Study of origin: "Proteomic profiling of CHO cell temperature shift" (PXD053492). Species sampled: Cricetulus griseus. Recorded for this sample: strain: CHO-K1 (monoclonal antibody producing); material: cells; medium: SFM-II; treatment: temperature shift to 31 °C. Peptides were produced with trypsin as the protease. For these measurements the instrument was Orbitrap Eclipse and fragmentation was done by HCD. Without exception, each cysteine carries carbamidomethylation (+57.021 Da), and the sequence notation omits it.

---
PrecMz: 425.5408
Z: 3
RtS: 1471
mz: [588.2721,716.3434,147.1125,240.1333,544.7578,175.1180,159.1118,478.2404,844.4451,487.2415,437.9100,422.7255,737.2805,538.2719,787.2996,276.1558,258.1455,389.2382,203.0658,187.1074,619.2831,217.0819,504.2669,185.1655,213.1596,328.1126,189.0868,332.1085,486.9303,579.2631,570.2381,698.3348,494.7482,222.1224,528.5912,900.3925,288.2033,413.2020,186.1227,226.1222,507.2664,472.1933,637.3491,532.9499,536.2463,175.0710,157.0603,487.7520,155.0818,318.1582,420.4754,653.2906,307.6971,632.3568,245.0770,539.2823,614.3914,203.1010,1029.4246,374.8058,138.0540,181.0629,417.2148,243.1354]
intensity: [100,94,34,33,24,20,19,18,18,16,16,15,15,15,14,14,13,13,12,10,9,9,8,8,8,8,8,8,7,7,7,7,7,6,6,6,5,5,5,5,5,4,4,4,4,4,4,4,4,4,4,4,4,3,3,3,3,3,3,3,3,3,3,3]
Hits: {"VSDEKPDDIEK": "99%"}
Precursor error: -2.5 ppm | Explained intensity: 65% | Bonds covered: 10 of 10 | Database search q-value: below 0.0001 | Precursor neutral mass: 1273.601 Da | Residues whose order the peaks leave open: none
Ions assigned: y1 = 147.1125, a2 = 159.1118, internal SD-CO = 175.0710, b2 = 187.1074, internal SD = 203.0658, internal DE-CO = 217.0819, internal IE = 243.1354, internal DE = 245.0770, y2-H2O = 258.1455, y2 = 276.1558, internal PDD = 328.1126, internal SDE = 332.1085, y3 = 389.2382, y7 2+ = 422.7255, y8-H2O 2+ = 478.2404, y8 2+ = 487.2415, y4 = 504.2669, y9-NH3 2+ = 536.2463, y9 2+ = 544.7578, internal PDDIE = 570.2381, y10-H2O 2+ = 579.2631, y10 2+ = 588.2721, y5 = 619.2831, y6-H2O = 698.3348, y6 = 716.3434, y7 = 844.4451